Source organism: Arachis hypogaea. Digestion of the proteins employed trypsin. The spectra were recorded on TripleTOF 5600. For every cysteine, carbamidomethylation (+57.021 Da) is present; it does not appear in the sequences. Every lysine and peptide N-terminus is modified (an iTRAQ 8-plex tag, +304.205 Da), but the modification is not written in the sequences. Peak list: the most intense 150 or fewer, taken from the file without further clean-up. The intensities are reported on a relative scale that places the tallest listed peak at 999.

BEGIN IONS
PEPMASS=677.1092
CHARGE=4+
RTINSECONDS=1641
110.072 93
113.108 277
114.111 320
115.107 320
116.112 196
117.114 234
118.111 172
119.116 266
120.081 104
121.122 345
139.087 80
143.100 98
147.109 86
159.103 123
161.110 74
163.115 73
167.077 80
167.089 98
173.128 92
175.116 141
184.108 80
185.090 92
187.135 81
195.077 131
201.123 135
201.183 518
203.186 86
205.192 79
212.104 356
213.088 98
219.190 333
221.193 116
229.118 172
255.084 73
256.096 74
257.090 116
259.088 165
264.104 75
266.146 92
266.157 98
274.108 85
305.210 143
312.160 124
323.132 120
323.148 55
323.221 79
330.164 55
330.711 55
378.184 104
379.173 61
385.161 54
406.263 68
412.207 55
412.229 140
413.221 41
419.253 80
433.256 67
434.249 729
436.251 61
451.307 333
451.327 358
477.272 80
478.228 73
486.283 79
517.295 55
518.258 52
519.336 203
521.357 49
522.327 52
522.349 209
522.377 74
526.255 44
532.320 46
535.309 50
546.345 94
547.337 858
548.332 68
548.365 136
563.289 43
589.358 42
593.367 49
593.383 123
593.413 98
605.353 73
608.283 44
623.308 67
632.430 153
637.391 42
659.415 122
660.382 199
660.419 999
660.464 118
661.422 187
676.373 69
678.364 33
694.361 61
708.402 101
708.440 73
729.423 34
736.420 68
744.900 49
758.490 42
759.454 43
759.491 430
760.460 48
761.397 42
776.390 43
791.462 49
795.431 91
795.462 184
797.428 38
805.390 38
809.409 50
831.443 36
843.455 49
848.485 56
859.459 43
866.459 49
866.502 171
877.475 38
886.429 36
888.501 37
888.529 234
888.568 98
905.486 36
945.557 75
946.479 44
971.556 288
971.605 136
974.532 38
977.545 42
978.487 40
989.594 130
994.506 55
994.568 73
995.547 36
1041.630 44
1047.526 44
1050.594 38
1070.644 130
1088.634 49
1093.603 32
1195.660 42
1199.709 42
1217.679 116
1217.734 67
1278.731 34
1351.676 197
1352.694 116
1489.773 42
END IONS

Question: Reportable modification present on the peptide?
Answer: No, nothing to report.

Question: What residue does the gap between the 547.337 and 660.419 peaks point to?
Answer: Difference 113.082, in line with leucine or isoleucine (L/I) (residue mass 113.084).

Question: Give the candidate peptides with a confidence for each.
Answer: ELIVETVEPNPSVQASDAAK (prob. 0.99)

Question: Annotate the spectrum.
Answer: y1 451.33, y2 522.35, y3 593.38, y4 708.40, y5 795.46, y6 866.50, y8 1093.60, y12^2 744.90, y13^2 809.41, b1 434.25, b2 547.34, b3 660.42, b4 759.49, b5 888.53, b6 989.59, b7 1088.63, b8 1217.68, y6-H2O 848.49, b6-H2O 971.56, b7-H2O 1070.64, a1 406.26, a2 519.34, a3 632.43, internal-VET 330.16, internal-PNPSVQ 623.31, cleaved tag 305.21, reporter 113.11, reporter 114.11, reporter 115.11, reporter 116.11, reporter 117.11, reporter 118.11, reporter 119.12, reporter 121.12, b3 M+1 661.42

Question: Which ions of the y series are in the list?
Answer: y1, y2, y3, y4, y5, y6, y8, y12 and y13.

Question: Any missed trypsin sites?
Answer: No missed cleavages.

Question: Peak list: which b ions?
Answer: b1, b2, b3, b4, b5, b6, b7 and b8.